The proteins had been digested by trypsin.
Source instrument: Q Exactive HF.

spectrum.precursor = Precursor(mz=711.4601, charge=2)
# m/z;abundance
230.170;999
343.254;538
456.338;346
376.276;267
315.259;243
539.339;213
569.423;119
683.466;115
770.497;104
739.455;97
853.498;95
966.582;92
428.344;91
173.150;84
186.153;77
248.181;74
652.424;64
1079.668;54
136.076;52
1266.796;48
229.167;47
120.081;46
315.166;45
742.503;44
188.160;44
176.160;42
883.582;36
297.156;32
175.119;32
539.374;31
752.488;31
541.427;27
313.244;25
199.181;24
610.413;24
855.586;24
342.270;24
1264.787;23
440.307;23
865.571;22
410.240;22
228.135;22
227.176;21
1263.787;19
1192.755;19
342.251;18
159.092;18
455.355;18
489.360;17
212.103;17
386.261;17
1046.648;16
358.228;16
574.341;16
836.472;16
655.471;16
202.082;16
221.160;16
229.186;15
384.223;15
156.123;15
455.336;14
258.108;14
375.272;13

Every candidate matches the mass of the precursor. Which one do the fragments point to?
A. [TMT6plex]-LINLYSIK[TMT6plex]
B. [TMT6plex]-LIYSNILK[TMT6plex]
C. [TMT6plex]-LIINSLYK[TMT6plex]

Answer: C ([TMT6plex]-LIINSLYK[TMT6plex]). In terms of matched b and y ions, the counts are 9 for A, 7 for B and 14 for C.

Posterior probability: 99%
Ion assignments: 136.08: immonium Y; 199.18: internal II-CO; 202.08: internal NS; 227.18: internal II; 228.14: internal IN; 230.17: intact tag; 297.16: internal INS-H2O; 315.17: internal INS; 315.26: a1; 343.25: b1; 376.28: y1; 428.34: a2; 456.34: b2; 539.34: y2; 541.43: a3; 569.42: b3; 652.42: y3; 655.47: a4; 683.47: b4; 739.46: y4; 742.50: a5; 752.49: b5-H2O; 770.50: b5; 836.47: y5-NH3; 853.50: y5; 855.59: a6; 865.57: b6-H2O; 883.58: b6; 966.58: y6; 1046.65: b7; 1079.67: y7